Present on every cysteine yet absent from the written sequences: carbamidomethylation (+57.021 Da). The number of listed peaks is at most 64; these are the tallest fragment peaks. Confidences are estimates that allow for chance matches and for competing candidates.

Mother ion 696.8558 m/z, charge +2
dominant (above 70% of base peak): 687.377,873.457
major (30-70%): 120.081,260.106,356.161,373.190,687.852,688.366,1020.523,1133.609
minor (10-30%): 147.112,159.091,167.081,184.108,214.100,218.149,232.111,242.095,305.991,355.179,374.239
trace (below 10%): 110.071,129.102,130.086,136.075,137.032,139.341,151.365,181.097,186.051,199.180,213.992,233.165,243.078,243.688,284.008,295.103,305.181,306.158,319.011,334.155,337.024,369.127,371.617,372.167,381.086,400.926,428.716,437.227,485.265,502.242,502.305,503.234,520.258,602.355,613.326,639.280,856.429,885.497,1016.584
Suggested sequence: QMLFWGQQGVAK
P(correct): 99%
Other contenders: none close
Elemental formula: C64H97N17O16S | Monoisotopic mass: 1391.7020 Da | Cleavages seen: 7 of 11 | Measured neutral mass: 1391.697 Da
Identified fragments: 147.112 (y1) | 218.149 (y2) | 374.239 (y4) | 687.377 (y7) | 873.457 (y8) | 437.227 (y8(2+)) | 1020.523 (y9) | 1133.609 (y10) | 260.106 (b2) | 373.190 (b3) | 520.258 (b4) | 129.102 (y1-H2O) | 130.086 (y1-NH3) | 613.326 (y6-NH3) | 856.429 (y8-NH3) | 428.716 (y8-NH3(2+)) | 242.095 (b2-H2O) | 243.078 (b2-NH3) | 355.179 (b3-H2O) | 356.161 (b3-NH3) | 503.234 (b4-NH3) | 232.111 (a2) | 687.852 (p-H2O(2+)) | 306.158 (internal FW-CO) | 334.155 (internal FW) | 372.167 (internal WGQ) | 120.081 (F immonium) | 159.091 (W immonium)

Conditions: Taxon: Homo sapiens. Precursors were fragmented using HCD.